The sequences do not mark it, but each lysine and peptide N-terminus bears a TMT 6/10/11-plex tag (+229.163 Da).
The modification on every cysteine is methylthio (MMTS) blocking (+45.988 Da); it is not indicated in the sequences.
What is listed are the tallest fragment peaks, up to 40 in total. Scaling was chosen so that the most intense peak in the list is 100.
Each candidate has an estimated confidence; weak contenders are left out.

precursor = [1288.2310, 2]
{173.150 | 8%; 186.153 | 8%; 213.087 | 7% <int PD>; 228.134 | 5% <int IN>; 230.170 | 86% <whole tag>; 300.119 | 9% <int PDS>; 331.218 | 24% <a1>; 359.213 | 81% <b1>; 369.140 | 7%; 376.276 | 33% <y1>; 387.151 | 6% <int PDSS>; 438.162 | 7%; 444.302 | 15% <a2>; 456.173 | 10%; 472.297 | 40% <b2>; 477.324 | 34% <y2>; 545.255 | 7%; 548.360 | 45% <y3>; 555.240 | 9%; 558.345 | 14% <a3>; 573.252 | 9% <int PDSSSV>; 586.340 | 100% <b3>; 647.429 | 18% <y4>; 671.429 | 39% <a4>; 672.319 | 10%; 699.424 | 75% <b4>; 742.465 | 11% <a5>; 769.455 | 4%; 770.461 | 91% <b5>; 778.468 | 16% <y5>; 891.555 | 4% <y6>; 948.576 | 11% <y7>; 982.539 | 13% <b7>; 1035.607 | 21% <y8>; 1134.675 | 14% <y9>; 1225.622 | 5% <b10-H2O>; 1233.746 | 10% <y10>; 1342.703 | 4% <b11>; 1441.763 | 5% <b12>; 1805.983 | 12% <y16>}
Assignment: EINLAPDSSSVVVSGLMVATK
Estimated probability: 99%
Mods: only the fixed ones; Elemental formula: C107[13C]8H197N25[15N]2O36S; Precursor error: +5.1 ppm; Intensity explained: 92%; Bonds covered: 16 of 20; Observed mass: 2574.447 Da

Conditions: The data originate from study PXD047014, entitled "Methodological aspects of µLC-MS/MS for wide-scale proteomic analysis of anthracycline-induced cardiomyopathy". The sample originates from Oryctolagus cuniculus. LV myocardium lysed in SDC/urea, TCEP/MMTS, acetone precipitation, Lys-C/trypsin digestion, TMT 10-plex labelling and pooling, high-pH reversed-phase fractionation, microflow (HALO C18, 1 mm) or nanoflow LC on Q Exactive Plus, positive mode MS2. The sample: strain: New Zealand White; material: left ventricular myocardium; tmt channels: daunorubicin-treated and saline control, 3 animals each. The digesting enzyme was trypsin. Ions fragmented via HCD.